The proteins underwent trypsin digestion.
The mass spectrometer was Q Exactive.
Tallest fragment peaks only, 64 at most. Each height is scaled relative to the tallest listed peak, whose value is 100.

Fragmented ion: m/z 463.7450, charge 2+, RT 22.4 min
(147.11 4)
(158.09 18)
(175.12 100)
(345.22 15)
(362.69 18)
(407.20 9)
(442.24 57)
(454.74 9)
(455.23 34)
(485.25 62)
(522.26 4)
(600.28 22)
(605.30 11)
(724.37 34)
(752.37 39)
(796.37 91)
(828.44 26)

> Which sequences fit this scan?
IGRN(deam)YFR - 99%

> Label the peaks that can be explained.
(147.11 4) [unassigned]
(158.09 18) [y1-NH3]
(175.12 100) [y1]
(345.22 15) [unassigned]
(362.69 18) [unassigned]
(407.20 9) [y6 2+]
(442.24 57) [b4]
(454.74 9) [precursor-H2O 2+]
(455.23 34) [precursor-NH3 2+]
(485.25 62) [y3]
(522.26 4) [unassigned]
(600.28 22) [y4]
(605.30 11) [b5]
(724.37 34) [a6]
(752.37 39) [b6]
(796.37 91) [y6-NH3]
(828.44 26) [unassigned]

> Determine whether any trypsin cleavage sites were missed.
Missed after R3; count 1.

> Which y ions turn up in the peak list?
y1, y3, y4 and y6.